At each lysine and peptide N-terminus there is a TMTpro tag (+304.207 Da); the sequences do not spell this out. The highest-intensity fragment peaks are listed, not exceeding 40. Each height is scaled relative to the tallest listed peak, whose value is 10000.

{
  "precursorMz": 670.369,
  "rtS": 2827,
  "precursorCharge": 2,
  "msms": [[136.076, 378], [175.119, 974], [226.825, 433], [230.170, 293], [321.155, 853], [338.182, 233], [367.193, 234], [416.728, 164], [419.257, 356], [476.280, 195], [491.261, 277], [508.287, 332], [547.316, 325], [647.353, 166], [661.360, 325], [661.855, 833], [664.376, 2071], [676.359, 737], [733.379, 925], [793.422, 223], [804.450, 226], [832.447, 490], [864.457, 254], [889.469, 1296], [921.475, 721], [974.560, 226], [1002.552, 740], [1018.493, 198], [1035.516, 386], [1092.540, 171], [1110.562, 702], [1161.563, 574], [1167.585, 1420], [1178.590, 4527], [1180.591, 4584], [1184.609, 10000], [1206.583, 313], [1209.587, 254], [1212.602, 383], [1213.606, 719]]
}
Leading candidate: NGAEGVGLYR [high, 99%]
Elemental formula: C52[13C]7H95N15[15N]2O18 | Monoisotopic mass: 1338.7217 Da | Intensity explained: 34% | Backbone bonds with an ion: 9 of 9 | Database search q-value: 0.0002 | Measured neutral mass: 1338.723 Da | Stretches of unproven order: none
Assignments:
m/z 175.119: y1
m/z 338.182: y2
m/z 508.287: y4
m/z 664.376: y6
m/z 793.422: y7
m/z 864.457: y8
m/z 921.475: y9
m/z 419.257: b1
m/z 476.280: b2
m/z 547.316: b3
m/z 676.359: b4
m/z 733.379: b5
m/z 832.447: b6
m/z 889.469: b7
m/z 1002.552: b8
m/z 321.155: y2-NH3
m/z 491.261: y4-NH3
m/z 647.353: y6-NH3
m/z 804.450: a6
m/z 974.560: a8
m/z 661.360: prec-H2O^2
m/z 661.855: prec-NH3^2
m/z 136.076: imm Y

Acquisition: Enzyme: trypsin. Spectrometer: Orbitrap Fusion Lumos.